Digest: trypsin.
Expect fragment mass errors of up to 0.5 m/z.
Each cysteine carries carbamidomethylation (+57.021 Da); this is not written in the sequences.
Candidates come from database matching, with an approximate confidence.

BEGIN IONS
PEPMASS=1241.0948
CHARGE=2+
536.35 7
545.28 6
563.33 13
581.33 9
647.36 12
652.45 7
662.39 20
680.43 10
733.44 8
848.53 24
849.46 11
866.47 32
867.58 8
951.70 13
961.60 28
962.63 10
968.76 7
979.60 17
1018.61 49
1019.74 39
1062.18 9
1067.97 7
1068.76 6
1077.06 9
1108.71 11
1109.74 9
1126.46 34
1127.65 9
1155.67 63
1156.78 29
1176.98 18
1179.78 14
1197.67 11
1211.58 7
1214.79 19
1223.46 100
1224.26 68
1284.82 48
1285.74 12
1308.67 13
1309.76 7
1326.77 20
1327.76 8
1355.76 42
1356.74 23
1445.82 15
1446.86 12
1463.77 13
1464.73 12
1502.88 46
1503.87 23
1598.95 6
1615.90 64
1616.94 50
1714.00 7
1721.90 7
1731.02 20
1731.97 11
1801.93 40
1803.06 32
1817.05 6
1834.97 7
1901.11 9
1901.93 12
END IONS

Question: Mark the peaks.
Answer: 647.36: y4, 1018.61: y8, 1155.67: y9 +H, 1284.82: y10 +E, 1355.76: y11 +A, 1502.88: y12 +F, 1615.90: y13 +L, 1731.02: y14 +D, 1801.93: y15 +A, 1901.11: y16 +V, 1126.46: y19^2+ +VNH, 1176.98: y20^2+ +T, 581.33: b5, 680.43: b6 +V, 866.47: b8 +AD, 979.60: b9 +L, 1197.67: b11 +FA, 1326.77: b12 +E, 1463.77: b13 +H, 1721.90: b16 +GSN, 1834.97: b17 +I, 1598.95: y13-17, 1714.00: y14-17, 563.33: b5-18, 662.39: b6-18, 733.44: b7-18, 848.53: b8-18, 1108.71: b10-18, 1179.78: b11-18, 1308.67: b12-18, 1445.82: b13-18, 1817.05: b17-18, 652.45: a6, 961.60: y7 or b9-18, 867.58: b8 13C, 1019.74: y8 13C, 1109.74: b10-18 13C, 1156.78: y9 13C, 1285.74: y10 13C, 1327.76: b12 13C, 1356.74: y11 13C, 1446.86: b13-18 13C, 1464.73: b13 13C, 1503.87: y12 13C, 1616.94: y13 13C, 1731.97: y14 13C, 1803.06: y15 13C, 1901.93: y16 13C

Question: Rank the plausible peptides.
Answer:
1. ETVNHVADLFAEHGSNIWFER[+10.0083] | 99%